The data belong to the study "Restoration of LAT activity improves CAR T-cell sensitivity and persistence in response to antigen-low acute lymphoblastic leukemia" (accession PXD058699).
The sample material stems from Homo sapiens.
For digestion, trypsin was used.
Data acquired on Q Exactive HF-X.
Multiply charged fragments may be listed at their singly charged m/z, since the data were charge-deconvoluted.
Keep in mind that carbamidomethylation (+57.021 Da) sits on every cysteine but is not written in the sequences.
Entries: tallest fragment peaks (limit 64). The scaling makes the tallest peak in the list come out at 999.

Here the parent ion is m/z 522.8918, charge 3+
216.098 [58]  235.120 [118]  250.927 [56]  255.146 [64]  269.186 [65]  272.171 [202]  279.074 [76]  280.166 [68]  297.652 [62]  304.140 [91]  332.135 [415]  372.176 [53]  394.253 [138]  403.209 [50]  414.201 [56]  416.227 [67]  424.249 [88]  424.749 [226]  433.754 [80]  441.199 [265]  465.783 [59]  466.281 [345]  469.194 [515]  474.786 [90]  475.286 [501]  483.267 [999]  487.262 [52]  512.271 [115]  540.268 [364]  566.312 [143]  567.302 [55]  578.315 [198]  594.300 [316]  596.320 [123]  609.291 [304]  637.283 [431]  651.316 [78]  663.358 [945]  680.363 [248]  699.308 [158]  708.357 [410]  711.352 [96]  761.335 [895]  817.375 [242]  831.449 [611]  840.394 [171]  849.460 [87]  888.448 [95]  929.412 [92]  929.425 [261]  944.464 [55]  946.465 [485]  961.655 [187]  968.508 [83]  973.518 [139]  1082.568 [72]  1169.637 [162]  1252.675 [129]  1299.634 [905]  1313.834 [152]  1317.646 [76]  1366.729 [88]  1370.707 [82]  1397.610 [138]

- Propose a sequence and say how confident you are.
  VS[+79.9663]PHHPAPT[+79.9663]PNPR (confidence 99%)

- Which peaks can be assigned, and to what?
  y2-17 (255.146), y2 (272.171), int PHH (372.176), b4-98 (403.209), y8-98^2+ (416.227), y4 (483.267), b5-98 (540.268), y5-98 (566.312), y6-98 (663.358), b7-98 (708.357), y6 (761.335), y8-98 (831.449), y8 (929.425), y9-98 (968.508)

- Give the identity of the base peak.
  The signal at m/z 483.267 is annotated y4: the last 4 residues (PNPR), charge 1+.

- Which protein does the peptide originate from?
  Runt-related transcription factor 1 (RUNX1, Q01196), residues 211 to 223.